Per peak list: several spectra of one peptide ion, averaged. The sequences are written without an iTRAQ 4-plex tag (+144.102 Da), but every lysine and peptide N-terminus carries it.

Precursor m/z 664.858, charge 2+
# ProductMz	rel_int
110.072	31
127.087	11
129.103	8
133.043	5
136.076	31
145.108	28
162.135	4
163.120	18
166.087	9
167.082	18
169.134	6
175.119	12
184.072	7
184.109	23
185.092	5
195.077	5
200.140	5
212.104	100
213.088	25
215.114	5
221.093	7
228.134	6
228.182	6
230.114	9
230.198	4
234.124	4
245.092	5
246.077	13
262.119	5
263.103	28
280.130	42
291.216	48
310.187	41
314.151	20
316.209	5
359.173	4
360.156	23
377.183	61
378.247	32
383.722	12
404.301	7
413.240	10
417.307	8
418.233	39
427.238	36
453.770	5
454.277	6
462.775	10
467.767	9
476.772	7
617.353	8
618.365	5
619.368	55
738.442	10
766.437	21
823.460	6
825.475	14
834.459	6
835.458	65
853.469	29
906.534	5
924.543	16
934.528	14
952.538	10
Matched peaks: 145.108 -> intact tag, 166.087 -> y1, 184.109 -> int PN-CO, 212.104 -> int PN, 262.119 -> y2-H2O, 263.103 -> y2-NH3, 280.130 -> y2, 359.173 -> y3-H2O, 360.156 -> y3-NH3, 377.183 -> y3, 383.722 -> b4++, 417.307 -> b1, 418.233 -> b5-H2O++, 427.238 -> b5++, 467.767 -> b6-H2O++, 476.772 -> b6++, 619.368 -> b3, 738.442 -> a4, 766.437 -> b4, 825.475 -> a5, 835.458 -> b5-H2O, 853.469 -> b5, 924.543 -> a6, 934.528 -> b6-H2O, 952.538 -> b6
Possible sequences:
  KSDFSVPNF - 99%
Mods: only the fixed ones | Chemical formula: C56[13C]6H93N13[15N]2O17 | Calculated monoisotopic mass: 1327.7016 Da | Matched intensity: 59% | Bonds covered: 7 of 8 | Residues the ladder does not order: S2-D3

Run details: Species of origin: Plasmodium falciparum. Method used for fragmentation: HCD.